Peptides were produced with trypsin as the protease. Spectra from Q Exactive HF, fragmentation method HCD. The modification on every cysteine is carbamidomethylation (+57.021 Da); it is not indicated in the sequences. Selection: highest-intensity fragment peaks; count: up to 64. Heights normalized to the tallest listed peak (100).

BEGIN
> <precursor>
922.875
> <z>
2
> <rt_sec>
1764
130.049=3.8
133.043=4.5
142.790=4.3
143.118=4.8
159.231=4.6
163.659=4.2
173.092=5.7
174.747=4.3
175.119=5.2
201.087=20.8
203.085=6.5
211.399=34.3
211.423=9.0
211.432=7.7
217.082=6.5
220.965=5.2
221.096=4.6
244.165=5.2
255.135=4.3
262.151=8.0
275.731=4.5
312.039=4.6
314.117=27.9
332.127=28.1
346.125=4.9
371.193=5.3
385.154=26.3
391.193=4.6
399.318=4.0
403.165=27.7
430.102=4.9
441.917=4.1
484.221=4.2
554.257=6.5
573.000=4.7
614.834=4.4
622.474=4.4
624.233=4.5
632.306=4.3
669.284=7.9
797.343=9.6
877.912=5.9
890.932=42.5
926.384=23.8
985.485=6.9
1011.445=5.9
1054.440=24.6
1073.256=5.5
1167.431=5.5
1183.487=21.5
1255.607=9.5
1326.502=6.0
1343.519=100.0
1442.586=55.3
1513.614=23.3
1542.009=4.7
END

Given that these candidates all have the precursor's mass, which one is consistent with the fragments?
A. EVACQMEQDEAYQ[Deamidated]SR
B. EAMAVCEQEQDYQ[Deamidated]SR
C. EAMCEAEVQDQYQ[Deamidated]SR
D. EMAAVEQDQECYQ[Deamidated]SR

Choice B (EAMAVCEQEQDYQ[Deamidated]SR). b and y ions matched in the spectrum: 4 for A, 15 for B, 8 for C and 9 for D.

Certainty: confident, 99%
Peak labels: 1343.52 y10; 1442.59 y11; 332.13 b3; 314.12 b3-H2O; 403.17 b4; 385.15 b4-H2O; 1054.44 y8; 926.38 y7; 1513.61 y12; 1183.49 y9; 201.09 b2; 797.34 y6; 262.15 y2; 669.28 y5; 203.09 AM internal; 554.26 y4; 217.08 Q[Deamidated]S internal; 1326.50 y10-NH3; 173.09 a2; 175.12 y1; 391.19 y3; 133.04 immonium C(cam); 484.22 b5-H2O